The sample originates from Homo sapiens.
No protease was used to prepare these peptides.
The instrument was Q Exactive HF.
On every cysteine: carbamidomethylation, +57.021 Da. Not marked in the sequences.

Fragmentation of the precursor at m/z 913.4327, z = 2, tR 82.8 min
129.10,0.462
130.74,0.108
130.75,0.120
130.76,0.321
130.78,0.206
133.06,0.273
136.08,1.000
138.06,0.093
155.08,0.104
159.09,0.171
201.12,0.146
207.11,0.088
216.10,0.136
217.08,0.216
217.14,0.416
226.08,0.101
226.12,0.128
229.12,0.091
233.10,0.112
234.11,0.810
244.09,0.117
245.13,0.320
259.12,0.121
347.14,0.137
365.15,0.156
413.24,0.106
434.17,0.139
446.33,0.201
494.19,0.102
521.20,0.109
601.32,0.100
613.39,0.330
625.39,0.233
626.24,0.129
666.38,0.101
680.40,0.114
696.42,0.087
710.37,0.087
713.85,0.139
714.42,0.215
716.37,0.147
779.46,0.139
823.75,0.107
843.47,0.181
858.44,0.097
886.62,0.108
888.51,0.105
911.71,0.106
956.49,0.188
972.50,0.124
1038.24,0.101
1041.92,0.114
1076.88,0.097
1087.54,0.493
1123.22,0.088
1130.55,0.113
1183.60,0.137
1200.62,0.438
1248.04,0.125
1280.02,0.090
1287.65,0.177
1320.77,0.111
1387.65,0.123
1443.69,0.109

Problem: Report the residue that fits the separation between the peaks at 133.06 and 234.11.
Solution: The peaks are 101.05 apart, matching threonine (T) with residue mass 101.05.

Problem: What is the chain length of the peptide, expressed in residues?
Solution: It contains 16 residues.

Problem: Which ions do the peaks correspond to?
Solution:
133.06: y1
201.12: internal IS
216.10: y2-H2O
217.08: y2-NH3
217.14: a2
229.12: internal ID
233.10: internal MT
234.11: y2
245.13: b2
347.14: y3-H2O
365.15: y3
434.17: y4-H2O
521.20: y5-H2O
626.24: y6
696.42: b6-H2O
714.42: b6
843.47: b7
972.50: b8
1087.54: b9
1183.60: b10-NH3
1200.62: b10
1287.65: b11
1443.69: b13-H2O

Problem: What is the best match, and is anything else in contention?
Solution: MIIDKLEEDISSSMTN
Chance of being right: 0.99
Other possibilities: none close

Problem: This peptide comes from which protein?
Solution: Poly(rC)-binding protein 2 (PCBP2, Q15366), residues 74 to 89.

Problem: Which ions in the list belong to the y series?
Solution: y1, y2, y3 and y6.

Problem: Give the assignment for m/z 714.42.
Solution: m/z 714.42 = b6; the first 6 residues (MIIDKL), charge 1+.

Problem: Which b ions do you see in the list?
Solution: b2, b6, b7, b8, b9, b10 and b11.